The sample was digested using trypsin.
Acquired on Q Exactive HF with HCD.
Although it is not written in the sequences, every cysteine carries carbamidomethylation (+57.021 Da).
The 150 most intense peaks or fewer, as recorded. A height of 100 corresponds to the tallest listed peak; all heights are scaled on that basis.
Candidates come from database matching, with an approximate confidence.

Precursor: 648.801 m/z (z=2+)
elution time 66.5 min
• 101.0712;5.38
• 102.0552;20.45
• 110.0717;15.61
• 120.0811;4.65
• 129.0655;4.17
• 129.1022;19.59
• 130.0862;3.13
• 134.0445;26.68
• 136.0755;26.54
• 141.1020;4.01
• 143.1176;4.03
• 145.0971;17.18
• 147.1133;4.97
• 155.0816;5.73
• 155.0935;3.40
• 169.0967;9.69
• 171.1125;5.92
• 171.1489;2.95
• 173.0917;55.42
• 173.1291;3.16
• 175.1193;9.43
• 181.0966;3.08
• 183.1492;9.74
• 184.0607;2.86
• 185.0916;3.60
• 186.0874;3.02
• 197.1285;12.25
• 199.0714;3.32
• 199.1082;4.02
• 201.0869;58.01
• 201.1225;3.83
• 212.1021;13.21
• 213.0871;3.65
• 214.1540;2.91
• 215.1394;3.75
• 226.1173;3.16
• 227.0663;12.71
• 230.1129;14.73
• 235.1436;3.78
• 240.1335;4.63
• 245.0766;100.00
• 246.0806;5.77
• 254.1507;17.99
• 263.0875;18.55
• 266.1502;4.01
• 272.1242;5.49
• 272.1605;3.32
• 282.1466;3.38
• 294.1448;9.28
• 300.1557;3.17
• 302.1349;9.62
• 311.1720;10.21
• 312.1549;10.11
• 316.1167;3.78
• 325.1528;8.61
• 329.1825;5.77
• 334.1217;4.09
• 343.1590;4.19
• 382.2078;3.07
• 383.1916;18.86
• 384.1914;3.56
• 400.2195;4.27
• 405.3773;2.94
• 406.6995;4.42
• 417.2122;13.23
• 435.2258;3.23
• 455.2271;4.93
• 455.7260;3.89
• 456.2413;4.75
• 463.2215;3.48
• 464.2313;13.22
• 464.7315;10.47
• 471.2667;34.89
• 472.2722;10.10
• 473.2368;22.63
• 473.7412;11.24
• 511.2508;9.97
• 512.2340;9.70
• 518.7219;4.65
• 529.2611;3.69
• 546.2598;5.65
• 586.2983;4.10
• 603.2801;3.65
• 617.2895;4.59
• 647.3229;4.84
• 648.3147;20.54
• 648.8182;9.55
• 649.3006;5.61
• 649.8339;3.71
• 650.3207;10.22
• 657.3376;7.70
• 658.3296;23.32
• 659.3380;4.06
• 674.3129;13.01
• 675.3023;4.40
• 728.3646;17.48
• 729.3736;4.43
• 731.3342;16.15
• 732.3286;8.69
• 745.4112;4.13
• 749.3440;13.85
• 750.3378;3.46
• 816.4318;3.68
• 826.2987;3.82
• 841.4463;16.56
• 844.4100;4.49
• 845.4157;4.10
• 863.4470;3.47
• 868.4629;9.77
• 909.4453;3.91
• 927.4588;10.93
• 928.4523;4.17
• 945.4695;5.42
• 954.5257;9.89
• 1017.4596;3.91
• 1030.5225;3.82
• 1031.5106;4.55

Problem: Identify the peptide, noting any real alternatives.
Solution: QTVAEYGLTAED
Estimated probability: 99%
Next best: none in contention

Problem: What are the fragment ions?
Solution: 101.07 [a_1+]; 102.06 [immonium E]; 134.04 [y_1+]; 136.08 [immonium Y]; 212.10 [b_2-H2O+]; 213.09 [b_2-NH3+]; 230.11 [b_2+]; 245.08 [y_2-H2O+]; 246.08 [y_2-H2O+ isotope]; 254.15 [internal TVA-H2O]; 263.09 [y_2+]; 272.16 [internal TVA]; 282.15 [internal VAE-H2O]; 300.16 [internal VAE]; 302.13 [internal TAE]; 311.17 [b_3-H2O+]; 312.15 [b_3-NH3+]; 316.12 [y_3-H2O+]; 329.18 [b_3+]; 334.12 [y_3+]; 382.21 [b_4-H2O+]; 383.19 [b_4-NH3+]; 384.19 [b_4-NH3+ isotope]; 400.22 [b_4+]; 435.23 [internal YGLT]; 463.22 [internal VAEY]; 511.25 [b_5-H2O+]; 512.23 [b_5-NH3+]; 529.26 [b_5+]; 674.31 [b_6-H2O+]; 675.30 [b_6-NH3+]; 731.33 [b_7-H2O+]; 749.34 [b_7+]; 750.34 [y_7-H2O+]; 844.41 [b_8-H2O+]; 845.42 [b_8-H2O+ isotope]; 945.47 [b_9-H2O+]

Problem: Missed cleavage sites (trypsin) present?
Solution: No site was missed.

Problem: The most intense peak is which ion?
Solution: The ion y_2-H2O+ gives the peak at m/z 245.0766; it corresponds to the last 2 residues (ED), charge 1+ after loss of water.

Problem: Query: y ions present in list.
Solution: y1, y2 and y3.